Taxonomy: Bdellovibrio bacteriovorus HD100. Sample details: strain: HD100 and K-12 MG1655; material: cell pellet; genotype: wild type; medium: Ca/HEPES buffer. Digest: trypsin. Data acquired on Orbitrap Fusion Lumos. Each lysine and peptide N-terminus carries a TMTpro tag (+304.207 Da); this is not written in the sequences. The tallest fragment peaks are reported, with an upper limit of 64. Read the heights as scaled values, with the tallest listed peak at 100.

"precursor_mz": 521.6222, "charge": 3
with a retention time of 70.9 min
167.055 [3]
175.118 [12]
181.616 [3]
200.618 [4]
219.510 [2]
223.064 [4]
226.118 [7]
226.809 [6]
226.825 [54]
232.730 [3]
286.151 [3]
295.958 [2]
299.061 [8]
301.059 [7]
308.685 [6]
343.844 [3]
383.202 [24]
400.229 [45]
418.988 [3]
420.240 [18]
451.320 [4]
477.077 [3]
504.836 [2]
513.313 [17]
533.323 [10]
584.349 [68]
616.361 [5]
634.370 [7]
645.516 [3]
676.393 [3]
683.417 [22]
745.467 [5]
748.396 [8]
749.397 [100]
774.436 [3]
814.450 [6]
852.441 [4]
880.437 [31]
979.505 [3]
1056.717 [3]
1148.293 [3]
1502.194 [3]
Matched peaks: 175.118 [y1], 200.618 [y3²⁺], 226.118 [PQ internal], 286.151 [y2-NH3], 383.202 [y3-NH3], 400.229 [y3], 420.240 [b1], 513.313 [y4], 533.323 [b2], 584.349 [y5], 616.361 [b3-H2O], 634.370 [b3], 683.417 [y6], 749.397 [b4], 814.450 [y7], 852.441 [a5], 880.437 [b5], 979.505 [b6]
Best hit: DLTDMVAIPQR, near certain, 99%
Mods: only the fixed ones | Molecular formula: C61[13C]7H116N16[15N]2O21S | Error: -0.7 ppm | Bonds covered: 9 of 10 | Protein: FliG protein (fliG, Q6MIY0) | Position in protein: 528-538 | Taxon: Bdellovibrio bacteriovorus